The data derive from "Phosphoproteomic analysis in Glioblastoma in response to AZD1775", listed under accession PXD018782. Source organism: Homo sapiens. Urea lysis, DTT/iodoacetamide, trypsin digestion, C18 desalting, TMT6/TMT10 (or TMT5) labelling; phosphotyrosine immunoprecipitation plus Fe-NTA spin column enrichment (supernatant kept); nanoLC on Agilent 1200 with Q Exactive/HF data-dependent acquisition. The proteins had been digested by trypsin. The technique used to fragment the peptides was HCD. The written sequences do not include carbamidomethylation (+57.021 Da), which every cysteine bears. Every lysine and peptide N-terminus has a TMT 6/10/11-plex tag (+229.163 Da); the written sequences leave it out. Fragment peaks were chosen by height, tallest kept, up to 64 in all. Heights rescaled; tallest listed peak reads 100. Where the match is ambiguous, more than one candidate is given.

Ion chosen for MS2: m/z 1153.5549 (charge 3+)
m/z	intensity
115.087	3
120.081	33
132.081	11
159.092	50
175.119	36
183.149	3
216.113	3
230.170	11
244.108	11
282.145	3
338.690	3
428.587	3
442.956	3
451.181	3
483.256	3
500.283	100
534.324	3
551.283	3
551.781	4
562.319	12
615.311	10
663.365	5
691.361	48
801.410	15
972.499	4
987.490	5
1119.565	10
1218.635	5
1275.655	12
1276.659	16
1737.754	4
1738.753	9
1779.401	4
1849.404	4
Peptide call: QGFEPPSFVGWFLGWDDNYWSVDPLDR [0.90]
Calculated mass: 3457.6247 Da
Mass error: +5.3 ppm
Intensity explained: 88%
Backbone bonds with an ion: 12 of 26
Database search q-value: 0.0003
Stretches of unproven order: Q1-F3, P5-S7, W11-L13, G14-Y19, S21-V22, P24-D26
Fragment ions: {"175.119": "y1", "500.283": "y4", "615.311": "y5", "801.410": "y7", "987.490": "y8", "1737.754": "y14", "562.319": "b3", "691.361": "b4", "972.499": "b7", "1119.565": "b8", "1218.635": "b9", "1275.655": "b10", "483.256": "y4-NH3", "534.324": "a3", "663.365": "a4", "216.113": "int. GW-CO", "244.108": "int. GW", "282.145": "int. PPS", "120.081": "Imm-F", "159.092": "Imm-W", "230.170": "tag ion", "1276.659": "b10 M+1"}